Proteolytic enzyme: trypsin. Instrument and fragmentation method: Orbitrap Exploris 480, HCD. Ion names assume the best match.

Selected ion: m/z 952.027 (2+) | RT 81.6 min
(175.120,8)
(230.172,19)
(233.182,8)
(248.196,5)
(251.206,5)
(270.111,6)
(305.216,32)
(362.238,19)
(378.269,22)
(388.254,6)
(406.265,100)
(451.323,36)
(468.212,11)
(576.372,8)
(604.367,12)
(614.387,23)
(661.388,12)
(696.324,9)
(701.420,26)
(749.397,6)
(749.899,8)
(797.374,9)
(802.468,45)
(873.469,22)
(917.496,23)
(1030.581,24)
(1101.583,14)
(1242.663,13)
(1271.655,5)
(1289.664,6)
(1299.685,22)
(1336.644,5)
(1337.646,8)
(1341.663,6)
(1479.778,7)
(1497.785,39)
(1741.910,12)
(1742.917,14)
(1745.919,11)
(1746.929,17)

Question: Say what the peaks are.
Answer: internal-GPD 270.111, intact tag 305.216, a1 378.269, b1 406.265, y1 451.323, internal-PTGPD 468.212, a3 576.372, b3 604.367, y2 614.387, b4 661.388, y3 701.420, y11++ 749.397, y11++ M+1 749.899, y4 802.468, b6 873.469, y5 917.496, y6 1030.581, b8 1101.583, y8 1242.663, b10-H2O 1271.655, b10 1289.664, y9 1299.685, y11-H2O 1479.778, y11 1497.785

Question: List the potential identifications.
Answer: (+304.21)-TPTGPDLDTSYK(+304.21) (very strong)

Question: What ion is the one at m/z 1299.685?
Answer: At m/z 1299.685: y9, corresponding to the last 9 residues (GPDLDTSYK), charge 1+.

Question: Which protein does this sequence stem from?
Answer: Nesprin-1 (Syne1, Q6ZWR6), residues 8363 to 8374.

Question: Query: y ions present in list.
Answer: y1, y2, y3, y4, y5, y6, y8, y9 and y11.